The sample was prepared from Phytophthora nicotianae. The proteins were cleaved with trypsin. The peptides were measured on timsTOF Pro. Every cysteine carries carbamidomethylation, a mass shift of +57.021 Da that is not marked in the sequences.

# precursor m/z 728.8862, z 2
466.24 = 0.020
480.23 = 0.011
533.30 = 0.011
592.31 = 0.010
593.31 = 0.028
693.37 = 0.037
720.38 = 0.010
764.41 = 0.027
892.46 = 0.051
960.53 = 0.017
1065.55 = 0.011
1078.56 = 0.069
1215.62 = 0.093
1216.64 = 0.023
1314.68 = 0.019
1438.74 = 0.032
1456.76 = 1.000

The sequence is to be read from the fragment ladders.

The precursor at m/z 728.8862, charge 2+, has a neutral mass of 1455.758 Da.

y series (read from the C-terminus; start 19.018, water plus a proton):
y 592.31: +573.29 = an unassigned stretch
y 892.46: +300.15 = an unassigned stretch
y 1078.56: +186.10 = maybe S + V; order not shown
y 1215.62: +137.06 = H
y 1314.68: +99.06 = V
What remains between the final y ion and the whole peptide (MH+)? 142.09 = possibly A + A

b series, reading in from the N-terminus, initial value a proton (1.007):
b 466.24: +465.23 = an unassigned stretch
b 693.37: +227.13 = maybe A + R, or L/I + N, or Q + V; order not shown
b 764.41: +71.04 = A
b 1065.55: +301.14 = an unassigned stretch
Subtract the last b ion from the whole peptide (MH+, less water): 373.20 = an unassigned stretch

Given the precursor mass, the b ion at 466.24 and the y ion at 1078.56 break bonds that are 87.03 apart: S
Given the precursor mass, the b ion at 466.24 and the y ion at 892.46 break bonds that are 99.07 apart: V
Given the precursor mass, the b ion at 693.37 and the y ion at 892.46 break bonds that are 128.06 apart: Q
Given the precursor mass, the b ion at 764.41 and the y ion at 592.31 break bonds that are 101.05 apart: T
Given the precursor mass, the b ion at 1065.55 and the y ion at 592.31 break bonds that are 200.09 apart: maybe A + E; order not shown

Reading, N- to C-terminus: [142.09 Da]VHSVQAT[200.09 Da][373.20 Da] (unresolved stretches are given as masses).

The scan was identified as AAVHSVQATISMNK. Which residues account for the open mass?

- AA: calculated 142.074, observed 142.09
- IS: calculated 200.116, observed 200.09
- MNK: calculated 373.178, observed 373.20
Total: 1455.750 Da calculated, 1455.758 Da from the precursor.

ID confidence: high, 99%
Marked peaks: 592.31 y5 | 892.46 y8 | 1078.56 y10 | 1215.62 y11 | 1314.68 y12 | 466.24 b5 | 693.37 b7 | 764.41 b8 | 1065.55 b11 | 960.53 b10-H2O | 720.38 p-NH3^2 | 1456.76 p